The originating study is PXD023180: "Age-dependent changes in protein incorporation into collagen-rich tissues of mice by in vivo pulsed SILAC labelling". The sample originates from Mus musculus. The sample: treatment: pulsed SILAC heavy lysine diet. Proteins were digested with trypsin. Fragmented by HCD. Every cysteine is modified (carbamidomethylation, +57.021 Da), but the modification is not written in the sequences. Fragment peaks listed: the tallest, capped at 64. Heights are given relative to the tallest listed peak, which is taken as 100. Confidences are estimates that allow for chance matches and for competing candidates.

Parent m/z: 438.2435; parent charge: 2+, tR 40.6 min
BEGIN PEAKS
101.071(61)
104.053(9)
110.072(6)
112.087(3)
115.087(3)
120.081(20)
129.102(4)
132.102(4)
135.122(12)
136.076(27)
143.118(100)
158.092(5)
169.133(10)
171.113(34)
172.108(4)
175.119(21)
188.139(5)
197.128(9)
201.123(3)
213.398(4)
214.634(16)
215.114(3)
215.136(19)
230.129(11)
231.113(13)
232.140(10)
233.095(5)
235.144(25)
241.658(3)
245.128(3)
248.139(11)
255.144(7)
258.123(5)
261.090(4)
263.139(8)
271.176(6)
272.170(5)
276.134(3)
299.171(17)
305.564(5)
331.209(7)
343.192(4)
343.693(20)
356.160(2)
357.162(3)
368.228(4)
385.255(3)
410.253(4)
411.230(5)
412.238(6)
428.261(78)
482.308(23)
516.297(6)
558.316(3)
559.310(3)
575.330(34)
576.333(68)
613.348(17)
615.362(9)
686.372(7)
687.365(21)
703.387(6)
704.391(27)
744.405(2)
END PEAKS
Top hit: YVMPLPR, probability 85%
Mods: none
Calculated monoisotopic mass: 874.4735 Da
Error: -1.2 ppm
Matched intensity: 18%
Cleavages seen: 5 of 6
Protein match: Titin (Ttn, A2ASS6)
Cleavage: one end was not made by the enzyme
Residues whose order the peaks leave open: Y1-V2
Peak identities: y1 at 175.119 | y2 at 272.170 | y3 at 385.255 | y4 at 482.308 | y4^2 at 241.658 | y5 at 613.348 | b2 at 263.139 | y1-NH3 at 158.092 | y2-NH3 at 255.144 | y3-NH3 at 368.228 | b2-H2O at 245.128 | a2 at 235.144 | imm M at 104.053 | imm R-NH3 at 112.087 | imm Y at 136.076